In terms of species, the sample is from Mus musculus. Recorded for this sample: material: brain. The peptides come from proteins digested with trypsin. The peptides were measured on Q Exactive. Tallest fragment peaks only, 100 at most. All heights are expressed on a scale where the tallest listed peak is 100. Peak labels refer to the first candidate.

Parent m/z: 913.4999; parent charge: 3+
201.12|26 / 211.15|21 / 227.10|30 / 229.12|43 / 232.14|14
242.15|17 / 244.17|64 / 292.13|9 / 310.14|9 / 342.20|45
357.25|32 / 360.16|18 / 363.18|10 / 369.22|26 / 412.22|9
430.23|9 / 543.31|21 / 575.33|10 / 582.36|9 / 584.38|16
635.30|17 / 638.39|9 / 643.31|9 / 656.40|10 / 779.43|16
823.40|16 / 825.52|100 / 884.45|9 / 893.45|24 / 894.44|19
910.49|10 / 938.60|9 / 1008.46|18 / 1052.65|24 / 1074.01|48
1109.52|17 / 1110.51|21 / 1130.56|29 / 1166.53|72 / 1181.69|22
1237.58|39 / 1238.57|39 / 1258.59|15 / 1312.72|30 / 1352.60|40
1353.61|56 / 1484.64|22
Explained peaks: 244.17 is y2+ +PK, 357.25 is y3+ +L, 584.38 is y5+ +QV, 825.52 is y8+ +GAI, 938.60 is y9+ +I, 1052.65 is y10+ +N, 1181.69 is y11+ +E, 1312.72 is y12+ +M, 430.23 is b5+, 543.31 is b6+ +L, 656.40 is b7+ +L, 412.22 is b5-H2O+, 638.39 is b7-H2O+, 242.15 is int. LGA
Proposed peptides:
1. GVSSVLLGASNAEQLMENIGAIQVLPK 0.90
Mods: none; Formula: C119H204N32O39S; Monoisotopic mass: 2737.4684 Da; Error: +3.5 ppm; Matched intensity: 32%; Bond coverage: 11 of 26; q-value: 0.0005; Species: Mus musculus; Order taken from the database: G1-V5, G8-L15, G20-I22, Q23-V24, P26-K27